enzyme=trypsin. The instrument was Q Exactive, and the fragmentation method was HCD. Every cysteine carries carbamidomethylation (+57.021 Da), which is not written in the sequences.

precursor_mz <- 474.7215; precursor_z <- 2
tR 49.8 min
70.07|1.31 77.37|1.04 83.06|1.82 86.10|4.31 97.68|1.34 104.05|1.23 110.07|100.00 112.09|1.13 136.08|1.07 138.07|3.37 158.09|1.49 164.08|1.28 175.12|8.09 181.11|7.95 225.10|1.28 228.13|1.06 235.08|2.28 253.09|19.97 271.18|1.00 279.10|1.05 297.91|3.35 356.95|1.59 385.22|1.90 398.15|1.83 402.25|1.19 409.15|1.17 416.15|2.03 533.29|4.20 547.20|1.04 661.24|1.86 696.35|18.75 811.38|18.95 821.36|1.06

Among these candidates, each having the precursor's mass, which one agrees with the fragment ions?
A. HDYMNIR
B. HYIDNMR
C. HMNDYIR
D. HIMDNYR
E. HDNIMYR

Result: A, HDYMNIR. The matched b and y ions number 9 for A, 2 for B, 3 for C, 2 for D and 4 for E.

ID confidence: 99%
Identified fragments:
86.10  imm(L/I)
104.05  imm(M)
110.07  imm(H)
112.09  imm(R-17)
136.08  imm(Y)
158.09  y1-17
175.12  y1
225.10  a2
228.13  internal-NI
235.08  b2-18
253.09  b2
271.18  y2-17
279.10  internal-DY
385.22  y3-17
398.15  b3-18
402.25  y3
409.15  internal-YMN
416.15  b3
533.29  y4
547.20  b4
661.24  b5
696.35  y5
811.38  y6